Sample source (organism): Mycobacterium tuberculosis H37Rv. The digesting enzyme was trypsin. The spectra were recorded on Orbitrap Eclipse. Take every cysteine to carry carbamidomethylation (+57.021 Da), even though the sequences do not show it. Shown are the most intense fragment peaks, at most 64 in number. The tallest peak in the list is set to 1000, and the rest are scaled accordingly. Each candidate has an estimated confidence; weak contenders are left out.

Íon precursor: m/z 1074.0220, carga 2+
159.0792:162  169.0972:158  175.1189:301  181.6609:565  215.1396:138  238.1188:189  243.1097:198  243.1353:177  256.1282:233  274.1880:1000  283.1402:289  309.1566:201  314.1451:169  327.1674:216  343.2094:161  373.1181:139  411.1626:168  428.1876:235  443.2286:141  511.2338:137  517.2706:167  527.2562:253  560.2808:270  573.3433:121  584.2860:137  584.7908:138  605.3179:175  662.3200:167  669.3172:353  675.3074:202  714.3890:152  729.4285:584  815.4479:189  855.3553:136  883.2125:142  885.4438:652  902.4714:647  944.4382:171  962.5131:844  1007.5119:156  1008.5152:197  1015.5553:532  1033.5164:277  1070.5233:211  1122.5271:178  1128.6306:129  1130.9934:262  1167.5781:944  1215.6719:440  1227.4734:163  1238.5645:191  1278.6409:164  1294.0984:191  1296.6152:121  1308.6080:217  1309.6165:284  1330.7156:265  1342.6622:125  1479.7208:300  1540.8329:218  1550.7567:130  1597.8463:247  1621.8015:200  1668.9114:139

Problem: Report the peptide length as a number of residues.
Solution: Residues: 21.

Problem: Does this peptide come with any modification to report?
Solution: Modifications to report: none.

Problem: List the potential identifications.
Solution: NAQNVAAGLADDYDGVLADVR 99%

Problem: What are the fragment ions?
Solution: 175.1189 = y1; 274.1880 = y2; 314.1451 = b3; 411.1626 = b4-NH3; 428.1876 = b4; 443.2286 = y4-NH3; 527.2562 = b5; 573.3433 = y5; 729.4285 = y7; 1007.5119 = y9; 1008.5152 = y9 isotope; 1122.5271 = y10; 1308.6080 = y12; 1309.6165 = y12 isotope

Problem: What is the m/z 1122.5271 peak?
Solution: The peak at m/z 1122.5271 is y10: the last 10 residues (DYDGVLADVR), charge 1+.

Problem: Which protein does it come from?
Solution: Cytidylate kinase (cmk, P9WPA9), residues 161 to 181.